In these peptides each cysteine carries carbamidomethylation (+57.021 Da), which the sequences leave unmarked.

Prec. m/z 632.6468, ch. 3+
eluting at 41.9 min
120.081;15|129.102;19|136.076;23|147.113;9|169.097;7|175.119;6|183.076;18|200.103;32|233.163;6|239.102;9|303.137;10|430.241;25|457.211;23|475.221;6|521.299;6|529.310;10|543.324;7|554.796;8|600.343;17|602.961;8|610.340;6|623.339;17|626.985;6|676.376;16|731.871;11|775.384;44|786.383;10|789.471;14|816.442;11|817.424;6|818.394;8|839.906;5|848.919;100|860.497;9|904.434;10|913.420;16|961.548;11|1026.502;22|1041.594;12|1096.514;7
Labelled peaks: 175.119 [y1 +R] | 430.241 [y4 +PAS] | 543.324 [y5 +L] | 816.442 [y7 +CL] | 1041.594 [y9 +PK] | 521.299 [y9^2] | 731.871 [y12^2 +CFN] | 775.384 [y13^2 +S] | 848.919 [y14^2 +F] | 200.103 [b2 +AQ] | 839.906 [y14-H2O^2] | 904.434 [y15-NH3^2] | 183.076 [b2-NH3] | 169.097 [internal PA] | 120.081 [immonium F]
Putative peptide: AQFSCFNPKCLLPASR
Chance of being right: 99%
Calculated monoisotopic mass: 1894.9182 Da | Share of listed intensity explained: 51% | Backbone bonds with an ion: 8 of 15 | Observed mass: 1894.919 Da

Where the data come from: Experimental condition: run type: standard. Fragmented using HCD. Sample: chemically synthesised peptides.